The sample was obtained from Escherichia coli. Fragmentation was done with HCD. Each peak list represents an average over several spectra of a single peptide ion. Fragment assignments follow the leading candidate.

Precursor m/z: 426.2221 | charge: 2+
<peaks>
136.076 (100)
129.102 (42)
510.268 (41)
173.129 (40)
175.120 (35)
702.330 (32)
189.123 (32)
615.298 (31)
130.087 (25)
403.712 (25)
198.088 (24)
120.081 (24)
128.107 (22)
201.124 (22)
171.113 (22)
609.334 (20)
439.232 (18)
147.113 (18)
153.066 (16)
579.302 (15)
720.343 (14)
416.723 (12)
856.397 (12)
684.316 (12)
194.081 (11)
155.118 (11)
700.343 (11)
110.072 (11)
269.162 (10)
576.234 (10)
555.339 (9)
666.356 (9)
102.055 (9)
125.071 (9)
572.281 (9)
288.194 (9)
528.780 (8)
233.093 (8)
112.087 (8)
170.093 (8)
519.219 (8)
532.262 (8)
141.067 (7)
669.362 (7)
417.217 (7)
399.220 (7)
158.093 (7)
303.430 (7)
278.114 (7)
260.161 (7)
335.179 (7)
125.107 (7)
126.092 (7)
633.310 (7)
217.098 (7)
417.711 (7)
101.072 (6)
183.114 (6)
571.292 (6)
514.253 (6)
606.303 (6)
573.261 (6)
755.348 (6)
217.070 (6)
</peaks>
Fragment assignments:
* 175.12 = y1+ +R
* 439.23 = y3+ +TY
* 510.27 = y4+ +A
* 609.33 = y5+ +V
* 666.36 = y6+ +G
* 514.25 = b6+
* 158.09 = a2+
* 417.22 = precursor-H2O++
* 417.71 = precursor-NH3++
* 112.09 = imm(R-NH3)
* 136.08 = imm(Y)
Sequences that fit: {"ANGVATYR": 0.99}
PTMs: none
Elemental formula: C36H58N12O12
Bonds covered: 6 of 7
Order not fixed by the main ion series: A1-N2